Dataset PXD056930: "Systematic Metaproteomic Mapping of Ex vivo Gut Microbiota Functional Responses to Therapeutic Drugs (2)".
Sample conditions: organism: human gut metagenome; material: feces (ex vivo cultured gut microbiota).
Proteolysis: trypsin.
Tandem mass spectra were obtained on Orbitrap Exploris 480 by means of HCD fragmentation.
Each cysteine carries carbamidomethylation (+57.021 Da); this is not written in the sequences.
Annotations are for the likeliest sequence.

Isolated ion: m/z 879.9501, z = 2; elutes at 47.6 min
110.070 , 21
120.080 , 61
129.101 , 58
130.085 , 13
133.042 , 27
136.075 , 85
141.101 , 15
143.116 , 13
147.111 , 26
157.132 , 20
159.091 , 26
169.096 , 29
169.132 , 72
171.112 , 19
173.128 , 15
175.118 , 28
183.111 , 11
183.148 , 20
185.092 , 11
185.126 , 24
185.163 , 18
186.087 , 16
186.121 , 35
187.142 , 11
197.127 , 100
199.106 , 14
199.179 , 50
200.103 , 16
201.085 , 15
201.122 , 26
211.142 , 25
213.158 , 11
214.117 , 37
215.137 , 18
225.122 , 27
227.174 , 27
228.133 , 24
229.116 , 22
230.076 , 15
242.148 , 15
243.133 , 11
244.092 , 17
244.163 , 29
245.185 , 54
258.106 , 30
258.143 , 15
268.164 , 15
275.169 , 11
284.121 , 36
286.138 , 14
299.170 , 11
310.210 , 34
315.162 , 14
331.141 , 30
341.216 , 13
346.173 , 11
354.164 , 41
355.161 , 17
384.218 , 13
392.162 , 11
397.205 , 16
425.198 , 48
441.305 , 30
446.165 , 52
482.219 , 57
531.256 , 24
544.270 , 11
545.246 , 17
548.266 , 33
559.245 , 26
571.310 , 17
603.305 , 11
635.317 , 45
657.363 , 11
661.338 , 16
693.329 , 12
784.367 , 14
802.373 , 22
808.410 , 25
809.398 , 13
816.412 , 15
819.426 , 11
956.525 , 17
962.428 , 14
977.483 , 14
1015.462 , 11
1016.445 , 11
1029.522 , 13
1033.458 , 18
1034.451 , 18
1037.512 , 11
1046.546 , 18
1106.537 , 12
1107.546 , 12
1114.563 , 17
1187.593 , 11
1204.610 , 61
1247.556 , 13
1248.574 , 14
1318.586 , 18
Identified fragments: 245.185 y2, 441.305 y4, 214.117 b2, 315.162 b3, 962.428 b9, 1033.458 b10, 1247.556 b12, 1318.586 b13, 227.174 y2-H2O, 1016.445 b10-NH3, 186.121 a2, 133.042 immonium C(cam)
Candidates, best first:
#1 NVTTGDTLCAVDAPVIL	strong, 85%
#2 another sequence or form	very weak, 15%
Modified residues: only the fixed ones; Chemical formula: C75H127N19O27S; Calculated mass: 1757.8870 Da; Explained intensity: 13%; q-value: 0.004; Observed mass: 1757.886 Da; Peptide ends: one end was not made by the enzyme